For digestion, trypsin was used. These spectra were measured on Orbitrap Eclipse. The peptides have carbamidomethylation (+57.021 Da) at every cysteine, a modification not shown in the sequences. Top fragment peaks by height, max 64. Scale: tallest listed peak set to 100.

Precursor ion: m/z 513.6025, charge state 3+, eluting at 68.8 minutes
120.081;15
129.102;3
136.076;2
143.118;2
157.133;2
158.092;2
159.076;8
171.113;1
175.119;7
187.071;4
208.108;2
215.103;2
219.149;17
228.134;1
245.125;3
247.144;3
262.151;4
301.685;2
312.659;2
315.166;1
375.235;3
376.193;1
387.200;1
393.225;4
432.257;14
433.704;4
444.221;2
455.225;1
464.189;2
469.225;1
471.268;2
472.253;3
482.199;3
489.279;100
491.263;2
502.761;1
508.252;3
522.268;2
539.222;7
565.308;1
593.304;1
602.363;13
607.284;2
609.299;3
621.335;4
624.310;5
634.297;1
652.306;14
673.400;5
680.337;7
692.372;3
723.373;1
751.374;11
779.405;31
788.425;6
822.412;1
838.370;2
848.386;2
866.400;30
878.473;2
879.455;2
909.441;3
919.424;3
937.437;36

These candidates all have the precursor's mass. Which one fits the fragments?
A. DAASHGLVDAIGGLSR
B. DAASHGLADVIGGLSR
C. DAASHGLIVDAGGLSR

A fits best. Matching b and y ions: 19 for A, 14 for B and 9 for C.

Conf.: confident
Annotated peaks: 143.118 int GL-CO | 158.092 y1-NH3 | 159.076 a2 | 171.113 int GL | 175.119 y1 | 187.071 b2 | 215.103 int VD | 228.134 int IGG | 245.125 y2-NH3 | 262.151 y2 | 301.685 y6(2+) | 315.166 int GGLS | 375.235 y3 | 376.193 b8(2+) | 432.257 y4 | 433.704 b9(2+) | 464.189 b5-H2O | 469.225 b10(2+) | 471.268 y5-H2O | 472.253 y5-NH3 | 482.199 b5 | 489.279 y5 | 539.222 b6 | 602.363 y6 | 624.310 a7 | 634.297 b7-H2O | 652.306 b7 | 673.400 y7 | 751.374 b8 | 788.425 y8 | 848.386 b9-H2O | 866.400 b9 | 909.441 a10 | 919.424 b10-H2O | 937.437 b10